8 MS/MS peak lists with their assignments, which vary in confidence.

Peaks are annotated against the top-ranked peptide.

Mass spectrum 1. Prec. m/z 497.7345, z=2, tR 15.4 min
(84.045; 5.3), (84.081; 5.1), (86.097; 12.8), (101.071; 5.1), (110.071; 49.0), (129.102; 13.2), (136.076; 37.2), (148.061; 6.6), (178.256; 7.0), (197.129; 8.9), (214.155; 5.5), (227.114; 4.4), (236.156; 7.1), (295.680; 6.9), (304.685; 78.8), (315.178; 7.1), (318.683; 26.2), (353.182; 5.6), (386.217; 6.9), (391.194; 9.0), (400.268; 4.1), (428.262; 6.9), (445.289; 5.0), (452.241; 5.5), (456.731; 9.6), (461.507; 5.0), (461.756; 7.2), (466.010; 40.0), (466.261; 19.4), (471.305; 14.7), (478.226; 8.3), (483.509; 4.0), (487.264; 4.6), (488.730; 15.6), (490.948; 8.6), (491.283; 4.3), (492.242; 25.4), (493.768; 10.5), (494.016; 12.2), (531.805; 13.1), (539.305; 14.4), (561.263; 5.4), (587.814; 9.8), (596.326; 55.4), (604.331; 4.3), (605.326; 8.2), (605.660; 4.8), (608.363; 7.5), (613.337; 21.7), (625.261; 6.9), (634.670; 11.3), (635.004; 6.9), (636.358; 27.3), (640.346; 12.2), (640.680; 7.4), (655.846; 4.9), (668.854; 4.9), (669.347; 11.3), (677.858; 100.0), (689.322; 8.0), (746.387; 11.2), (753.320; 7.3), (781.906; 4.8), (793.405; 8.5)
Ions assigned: {"148.061": "y1+", "391.194": "y3+", "478.226": "y4+", "625.261": "y5+", "753.320": "y6+", "561.263": "y5-CH4SO+", "689.322": "y6-CH4SO+", "353.182": "b3-NH3+", "101.071": "a1+", "214.155": "a2+", "488.730": "precursor-H2O++", "84.045": "imm E-H2O", "86.097": "imm L/I"}
Candidate peptides: {"QLQM(+15.99)SRSE": "90%"}
Modified residues: oxidation on M4
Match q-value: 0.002

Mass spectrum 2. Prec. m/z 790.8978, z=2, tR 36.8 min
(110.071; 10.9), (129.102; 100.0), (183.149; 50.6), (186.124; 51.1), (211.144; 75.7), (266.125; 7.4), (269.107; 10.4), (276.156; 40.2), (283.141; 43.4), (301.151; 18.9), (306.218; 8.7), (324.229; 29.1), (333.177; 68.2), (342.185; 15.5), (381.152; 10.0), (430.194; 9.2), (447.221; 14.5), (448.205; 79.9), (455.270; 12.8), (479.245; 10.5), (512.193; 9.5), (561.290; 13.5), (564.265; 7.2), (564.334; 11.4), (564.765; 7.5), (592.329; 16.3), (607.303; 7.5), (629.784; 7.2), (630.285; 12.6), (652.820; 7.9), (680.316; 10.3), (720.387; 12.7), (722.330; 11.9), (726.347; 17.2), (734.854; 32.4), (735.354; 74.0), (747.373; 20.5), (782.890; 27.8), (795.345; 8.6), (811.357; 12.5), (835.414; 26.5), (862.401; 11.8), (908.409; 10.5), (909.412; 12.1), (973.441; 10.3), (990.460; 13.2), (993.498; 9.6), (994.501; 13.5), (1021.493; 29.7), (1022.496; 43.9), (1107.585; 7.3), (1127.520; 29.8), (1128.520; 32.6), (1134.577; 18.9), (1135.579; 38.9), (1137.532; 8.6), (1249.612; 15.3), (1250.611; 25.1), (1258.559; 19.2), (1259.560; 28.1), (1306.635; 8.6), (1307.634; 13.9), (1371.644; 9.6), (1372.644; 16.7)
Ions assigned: {"276.156": "y2+", "333.177": "y3+", "447.221": "y4+", "211.144": "b2+", "324.229": "b3+", "455.270": "b4+", "592.329": "b5+", "720.387": "b6+", "835.414": "b7+", "1021.493": "b8+", "1134.577": "b9+", "430.194": "y4-NH3+", "306.218": "b3-H2O+", "183.149": "a2+", "564.334": "a5+", "993.498": "a8+", "342.185": "PIM internal", "381.152": "HQD internal", "479.245": "PIMH internal", "512.193": "MHQD internal", "607.303": "PIMHQ internal", "722.330": "PIMHQD internal", "110.071": "imm H"}
Candidate peptides: {"LPIMHQDWLNGKE": "99%"}
Modified residues: none
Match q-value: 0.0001

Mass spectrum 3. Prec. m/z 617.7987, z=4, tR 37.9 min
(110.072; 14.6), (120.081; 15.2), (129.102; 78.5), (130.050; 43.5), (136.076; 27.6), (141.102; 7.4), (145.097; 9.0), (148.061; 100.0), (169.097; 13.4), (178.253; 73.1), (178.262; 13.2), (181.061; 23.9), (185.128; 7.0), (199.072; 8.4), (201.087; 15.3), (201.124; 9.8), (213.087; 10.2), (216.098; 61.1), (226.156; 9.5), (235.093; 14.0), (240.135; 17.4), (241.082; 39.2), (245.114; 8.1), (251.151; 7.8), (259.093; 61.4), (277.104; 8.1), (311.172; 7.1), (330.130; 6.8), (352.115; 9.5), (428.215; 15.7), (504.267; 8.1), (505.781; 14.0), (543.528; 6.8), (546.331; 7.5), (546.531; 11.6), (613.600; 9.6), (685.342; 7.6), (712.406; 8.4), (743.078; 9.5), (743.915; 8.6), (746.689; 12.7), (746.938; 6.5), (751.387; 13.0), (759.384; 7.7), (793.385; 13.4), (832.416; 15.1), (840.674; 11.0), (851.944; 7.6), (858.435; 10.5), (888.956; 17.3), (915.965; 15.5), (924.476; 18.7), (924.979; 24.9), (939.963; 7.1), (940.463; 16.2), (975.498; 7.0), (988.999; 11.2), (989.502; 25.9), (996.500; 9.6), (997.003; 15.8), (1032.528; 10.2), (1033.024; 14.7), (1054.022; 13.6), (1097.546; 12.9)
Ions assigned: {"148.061": "y1+", "277.104": "y2+", "216.098": "b2+", "858.435": "b14++", "939.963": "b15++", "996.500": "b16++", "130.050": "y1-H2O+", "259.093": "y2-H2O+", "199.072": "b2-NH3+", "330.130": "AEE internal", "110.072": "imm H", "120.081": "imm F", "136.076": "imm Y", "997.003": "b16++ 13C"}
Candidate peptides: {"SQFTDRYPDNLKHLYLAEEE": "90%"}
Modified residues: none
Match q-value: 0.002

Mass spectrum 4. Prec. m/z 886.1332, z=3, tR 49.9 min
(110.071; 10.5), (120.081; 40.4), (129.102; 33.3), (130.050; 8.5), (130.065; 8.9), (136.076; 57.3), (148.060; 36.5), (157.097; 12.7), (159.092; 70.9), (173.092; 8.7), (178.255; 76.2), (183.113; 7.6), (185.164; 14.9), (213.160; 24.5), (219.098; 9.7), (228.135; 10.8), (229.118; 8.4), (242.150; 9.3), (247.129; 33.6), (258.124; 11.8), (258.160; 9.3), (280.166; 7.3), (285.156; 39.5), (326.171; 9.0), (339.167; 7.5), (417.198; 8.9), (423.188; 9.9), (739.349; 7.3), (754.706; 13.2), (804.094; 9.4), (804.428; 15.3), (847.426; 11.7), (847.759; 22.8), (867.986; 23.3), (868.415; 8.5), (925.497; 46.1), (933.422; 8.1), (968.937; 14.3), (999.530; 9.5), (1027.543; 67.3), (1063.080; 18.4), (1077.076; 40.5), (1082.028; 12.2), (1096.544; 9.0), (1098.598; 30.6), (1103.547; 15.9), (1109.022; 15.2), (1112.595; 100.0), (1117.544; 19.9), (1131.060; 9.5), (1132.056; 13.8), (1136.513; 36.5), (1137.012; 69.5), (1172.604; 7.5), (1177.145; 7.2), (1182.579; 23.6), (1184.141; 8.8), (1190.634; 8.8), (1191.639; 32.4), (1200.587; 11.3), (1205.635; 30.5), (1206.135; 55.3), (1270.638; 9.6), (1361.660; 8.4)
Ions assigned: {"148.060": "y1+", "247.129": "y2+", "1172.604": "y20++", "867.986": "b15++", "925.497": "b16++", "1027.543": "b18++", "1077.076": "b19++", "1112.595": "b20++", "1205.635": "b21++", "130.050": "y1-H2O+", "229.118": "y2-H2O+", "228.135": "GVA internal", "120.081": "imm F", "159.092": "imm W", "1206.135": "b21++ 13C"}
Candidate peptides: {"AQIIQRRLAQALQEDDFGVAWVE": "90%"}
Modified residues: none
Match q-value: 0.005

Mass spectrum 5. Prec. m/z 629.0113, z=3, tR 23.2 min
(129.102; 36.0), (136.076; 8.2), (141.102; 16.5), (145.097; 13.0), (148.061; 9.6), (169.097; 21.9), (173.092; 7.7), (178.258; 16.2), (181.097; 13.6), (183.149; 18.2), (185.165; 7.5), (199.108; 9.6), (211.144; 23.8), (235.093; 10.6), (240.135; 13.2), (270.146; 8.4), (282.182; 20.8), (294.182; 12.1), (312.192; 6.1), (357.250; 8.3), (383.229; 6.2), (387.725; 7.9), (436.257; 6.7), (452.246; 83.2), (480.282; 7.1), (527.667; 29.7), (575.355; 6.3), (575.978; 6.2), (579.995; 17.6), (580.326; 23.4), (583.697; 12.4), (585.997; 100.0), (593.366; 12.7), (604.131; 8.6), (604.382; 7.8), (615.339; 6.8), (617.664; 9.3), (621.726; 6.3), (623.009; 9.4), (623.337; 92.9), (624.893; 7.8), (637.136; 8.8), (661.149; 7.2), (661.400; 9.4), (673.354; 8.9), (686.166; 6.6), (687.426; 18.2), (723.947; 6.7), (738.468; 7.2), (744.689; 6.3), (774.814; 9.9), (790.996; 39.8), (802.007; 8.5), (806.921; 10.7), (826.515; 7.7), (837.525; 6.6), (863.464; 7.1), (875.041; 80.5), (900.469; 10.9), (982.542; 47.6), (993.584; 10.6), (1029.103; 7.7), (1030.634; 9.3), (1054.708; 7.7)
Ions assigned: {"148.061": "y1+", "452.246": "y7++", "673.354": "y11++", "982.542": "b9+", "806.921": "y13-NH3++", "863.464": "y14-NH3++", "623.009": "precursor-H2O+++", "623.337": "precursor-NH3+++"}
Candidate peptides: {"AALQRAKQDMARQLRE": "60%"}

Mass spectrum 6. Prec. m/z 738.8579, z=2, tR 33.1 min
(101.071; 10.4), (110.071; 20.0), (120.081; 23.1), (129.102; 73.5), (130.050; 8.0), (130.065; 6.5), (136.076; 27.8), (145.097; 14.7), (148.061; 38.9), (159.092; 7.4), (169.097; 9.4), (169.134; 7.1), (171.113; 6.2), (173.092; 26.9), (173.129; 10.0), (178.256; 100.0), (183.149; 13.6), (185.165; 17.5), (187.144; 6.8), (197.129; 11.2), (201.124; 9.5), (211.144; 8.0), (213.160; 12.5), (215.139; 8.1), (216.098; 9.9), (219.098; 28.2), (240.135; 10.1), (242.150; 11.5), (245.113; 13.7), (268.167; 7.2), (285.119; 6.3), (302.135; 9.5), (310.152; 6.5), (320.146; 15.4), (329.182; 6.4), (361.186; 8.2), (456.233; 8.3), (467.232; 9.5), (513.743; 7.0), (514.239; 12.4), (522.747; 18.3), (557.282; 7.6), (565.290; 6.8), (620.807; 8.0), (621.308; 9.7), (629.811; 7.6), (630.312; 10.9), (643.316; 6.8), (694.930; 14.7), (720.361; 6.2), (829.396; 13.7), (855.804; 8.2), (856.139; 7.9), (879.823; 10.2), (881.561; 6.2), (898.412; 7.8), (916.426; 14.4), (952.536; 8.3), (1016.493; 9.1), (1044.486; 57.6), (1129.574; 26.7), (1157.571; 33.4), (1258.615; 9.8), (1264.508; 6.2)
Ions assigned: {"148.061": "y1+", "219.098": "y2+", "320.146": "y3+", "171.113": "b2+", "643.316": "b6+", "829.396": "b7+", "916.426": "b8+", "1044.486": "b9+", "522.747": "b9++", "1157.571": "b10+", "1258.615": "b11+", "629.811": "b11++", "130.050": "y1-H2O+", "302.135": "y3-H2O+", "630.312": "y6-H2O+", "898.412": "b8-H2O+", "513.743": "b9-H2O++", "514.239": "b9-NH3++", "620.807": "b11-H2O++", "1016.493": "a9+", "1129.574": "a10+", "329.182": "SQI internal", "101.071": "imm Q", "159.092": "imm W", "621.308": "b11-H2O++ 13C"}
Candidate peptides: {"LGNSRDWSQITAE": "99%"}
Modified residues: none
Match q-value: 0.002

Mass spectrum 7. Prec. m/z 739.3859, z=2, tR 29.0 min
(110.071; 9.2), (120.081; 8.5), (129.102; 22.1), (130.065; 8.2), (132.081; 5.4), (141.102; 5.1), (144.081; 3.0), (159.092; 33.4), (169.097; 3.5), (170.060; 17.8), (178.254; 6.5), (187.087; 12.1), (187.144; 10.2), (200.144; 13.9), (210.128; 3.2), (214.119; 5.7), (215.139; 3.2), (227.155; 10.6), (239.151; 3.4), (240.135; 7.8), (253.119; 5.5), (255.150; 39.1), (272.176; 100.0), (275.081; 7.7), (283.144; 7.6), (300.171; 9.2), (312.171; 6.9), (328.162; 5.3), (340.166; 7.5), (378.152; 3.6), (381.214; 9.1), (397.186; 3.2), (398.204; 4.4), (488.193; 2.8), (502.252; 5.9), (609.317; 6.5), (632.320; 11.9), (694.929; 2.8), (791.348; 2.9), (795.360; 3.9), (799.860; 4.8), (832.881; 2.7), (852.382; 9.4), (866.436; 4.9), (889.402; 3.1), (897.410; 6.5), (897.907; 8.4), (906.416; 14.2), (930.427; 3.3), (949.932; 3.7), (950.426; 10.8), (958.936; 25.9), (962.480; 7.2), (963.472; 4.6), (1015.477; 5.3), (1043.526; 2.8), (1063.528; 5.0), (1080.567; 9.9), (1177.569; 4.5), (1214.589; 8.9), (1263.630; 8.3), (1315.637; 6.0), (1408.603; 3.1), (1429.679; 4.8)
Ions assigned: {"398.204": "y3+", "1263.630": "y11+", "632.320": "y11++", "215.139": "b2+", "866.436": "b8+", "1080.567": "b10+", "609.317": "b11++", "187.144": "a2+", "110.071": "imm H"}
Candidate peptides: {"TLPGERPDTIHLE": "90%"}
Modified residues: none
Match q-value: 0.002

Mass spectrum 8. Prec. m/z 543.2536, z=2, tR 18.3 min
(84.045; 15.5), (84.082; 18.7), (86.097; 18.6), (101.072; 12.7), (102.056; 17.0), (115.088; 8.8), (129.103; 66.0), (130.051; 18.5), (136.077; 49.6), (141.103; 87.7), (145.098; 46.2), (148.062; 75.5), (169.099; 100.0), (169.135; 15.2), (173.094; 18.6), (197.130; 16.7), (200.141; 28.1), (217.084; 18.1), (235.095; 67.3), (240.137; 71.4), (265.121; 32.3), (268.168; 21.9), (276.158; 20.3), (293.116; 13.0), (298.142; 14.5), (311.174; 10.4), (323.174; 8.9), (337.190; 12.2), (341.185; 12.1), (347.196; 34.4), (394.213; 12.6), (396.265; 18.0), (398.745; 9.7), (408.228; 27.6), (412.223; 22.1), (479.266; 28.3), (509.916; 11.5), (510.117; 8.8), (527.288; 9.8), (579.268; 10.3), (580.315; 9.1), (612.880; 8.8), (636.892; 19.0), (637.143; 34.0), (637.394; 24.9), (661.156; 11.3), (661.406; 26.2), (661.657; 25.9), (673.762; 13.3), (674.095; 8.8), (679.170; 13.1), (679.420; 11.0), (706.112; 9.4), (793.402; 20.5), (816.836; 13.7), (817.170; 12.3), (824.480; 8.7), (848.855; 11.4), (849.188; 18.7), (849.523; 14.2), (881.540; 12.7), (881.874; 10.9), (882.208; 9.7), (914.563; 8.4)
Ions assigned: {"148.062": "y1+", "235.095": "y2+", "579.268": "y5+", "793.402": "y7+", "293.116": "b2+", "130.051": "y1-H2O+", "217.084": "y2-H2O+", "265.121": "a2+", "84.045": "imm E-H2O", "84.082": "imm K-NH3", "86.097": "imm L/I", "102.056": "imm E", "136.077": "imm Y"}
Candidate peptides: {"YETLKDTSE": "95%"}
Modified residues: none
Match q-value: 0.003

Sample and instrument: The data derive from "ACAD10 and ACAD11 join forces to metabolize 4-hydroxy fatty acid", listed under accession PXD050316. The sample under study is from Homo sapiens. HA/SBP-tagged ACAD10 affinity-purified from HepG2 lysate with anti-HA or streptavidin beads; S-Trap digestion with trypsin/LysC; nano-LC reversed-phase C18 gradient; Orbitrap Fusion Lumos DDA with HCD, Orbitrap MS1/MS2; Proteome Discoverer Sequest search. Mass spectrometer: Orbitrap Fusion Lumos. Fragmentation method: HCD.